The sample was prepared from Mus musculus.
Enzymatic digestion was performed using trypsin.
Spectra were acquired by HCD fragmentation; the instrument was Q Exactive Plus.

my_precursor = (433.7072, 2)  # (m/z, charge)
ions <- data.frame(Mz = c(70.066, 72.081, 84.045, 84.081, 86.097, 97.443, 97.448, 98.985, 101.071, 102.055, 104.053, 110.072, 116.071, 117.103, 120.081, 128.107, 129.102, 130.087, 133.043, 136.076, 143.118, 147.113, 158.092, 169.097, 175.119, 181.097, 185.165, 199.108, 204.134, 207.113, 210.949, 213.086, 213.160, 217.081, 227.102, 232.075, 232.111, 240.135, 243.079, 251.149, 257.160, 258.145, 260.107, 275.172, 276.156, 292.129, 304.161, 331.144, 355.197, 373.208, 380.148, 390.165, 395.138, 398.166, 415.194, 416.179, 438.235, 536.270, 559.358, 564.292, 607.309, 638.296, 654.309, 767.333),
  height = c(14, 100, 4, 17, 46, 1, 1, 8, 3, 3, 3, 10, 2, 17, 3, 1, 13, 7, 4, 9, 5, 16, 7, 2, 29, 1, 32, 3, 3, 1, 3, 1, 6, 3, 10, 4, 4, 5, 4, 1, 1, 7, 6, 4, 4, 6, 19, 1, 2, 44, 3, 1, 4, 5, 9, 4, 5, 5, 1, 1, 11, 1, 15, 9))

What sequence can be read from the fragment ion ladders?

The precursor at m/z 433.7072 with charge 2+ has a neutral mass of 865.400 Da.

We read the y series from the C-terminus, starting from water plus a proton (19.018):
y1 147.113: +128.095 = K
y2 276.156: +129.043 = E
y3 373.208: +97.052 = P
y4 536.270: +163.062 = Y
y5 607.309: +71.039 = A
y6 767.333: +160.024 = C(+57.02)
MH+ minus the last y ion: 99.07 = V

b ladder as read from the N-terminus, with a proton (1.007) as the base:
b2 260.107: +259.100 = a gap (could be C(+57.02) + V, or M + Q, in either order)
b3 331.144: +71.037 = A

The peptide that matches is VC(cam)AYPEK, with a calculated mass of 865.400 Da.

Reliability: 99%
Identified fragments:
70.066: imm(P)
72.081: imm(V)
84.045: imm(E-H2O)
84.081: imm(K-NH3)
102.055: imm(E)
129.102: y1-H2O+
130.087: y1-NH3+
133.043: imm(C(cam))
136.076: imm(Y)
147.113: y1+
199.108: int. PE-CO
227.102: int. PE
232.075: int. C(cam)A
232.111: a2+
258.145: y2-H2O+
260.107: b2+
276.156: y2+
304.161: y5++
331.144: b3+
355.197: y3-H2O+
373.208: y3+
390.165: int. YPE
395.138: int. C(cam)AY
536.270: y4+
607.309: y5+
767.333: y6+